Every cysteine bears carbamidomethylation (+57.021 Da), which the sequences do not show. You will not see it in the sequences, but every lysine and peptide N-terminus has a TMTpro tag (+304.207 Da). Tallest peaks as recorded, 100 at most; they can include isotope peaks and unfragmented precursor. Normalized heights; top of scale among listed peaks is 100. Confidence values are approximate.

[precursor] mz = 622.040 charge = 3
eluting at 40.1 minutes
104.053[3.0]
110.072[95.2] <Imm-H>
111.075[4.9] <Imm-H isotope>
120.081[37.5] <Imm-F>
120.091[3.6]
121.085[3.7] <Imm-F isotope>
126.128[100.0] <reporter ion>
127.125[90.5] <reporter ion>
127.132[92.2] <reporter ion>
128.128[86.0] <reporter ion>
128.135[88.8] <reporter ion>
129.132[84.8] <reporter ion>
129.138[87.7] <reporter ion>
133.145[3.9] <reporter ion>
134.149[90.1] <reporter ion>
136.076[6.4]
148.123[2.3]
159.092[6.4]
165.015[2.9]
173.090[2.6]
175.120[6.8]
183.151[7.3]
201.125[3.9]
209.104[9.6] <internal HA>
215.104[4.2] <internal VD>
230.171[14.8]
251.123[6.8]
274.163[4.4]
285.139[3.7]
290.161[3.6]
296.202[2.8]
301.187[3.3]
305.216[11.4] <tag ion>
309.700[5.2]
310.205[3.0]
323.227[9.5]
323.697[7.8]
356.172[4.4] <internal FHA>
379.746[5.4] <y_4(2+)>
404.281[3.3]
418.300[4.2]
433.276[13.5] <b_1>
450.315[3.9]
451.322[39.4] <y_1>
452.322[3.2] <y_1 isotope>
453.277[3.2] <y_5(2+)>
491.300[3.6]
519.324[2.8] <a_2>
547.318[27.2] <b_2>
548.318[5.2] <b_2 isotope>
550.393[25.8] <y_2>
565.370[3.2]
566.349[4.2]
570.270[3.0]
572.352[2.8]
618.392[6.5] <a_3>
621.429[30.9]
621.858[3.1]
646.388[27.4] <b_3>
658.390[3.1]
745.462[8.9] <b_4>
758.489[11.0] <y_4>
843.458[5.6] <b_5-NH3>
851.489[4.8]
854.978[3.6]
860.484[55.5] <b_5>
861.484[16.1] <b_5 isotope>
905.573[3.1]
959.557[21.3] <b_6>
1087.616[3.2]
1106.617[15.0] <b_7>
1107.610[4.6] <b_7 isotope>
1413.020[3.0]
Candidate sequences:
* QNVVDVFHAVK, 99%
Mods: only the fixed ones
Theoretical neutral mass: 1863.0864 Da
Share of listed intensity explained: 86%
Bonds covered: 9 of 10
Source protein: Receptor-type tyrosine-protein phosphatase kappa (Ptprk, P35822)
Location: 1417-1427
Organism: Mus musculus
Observed mass: 1863.098 Da

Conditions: Source organism: Mus musculus. Sample conditions: material: medial prefrontal cortex. The protein sample was treated with trypsin for digestion. The instrument in this experiment was Orbitrap Fusion Lumos.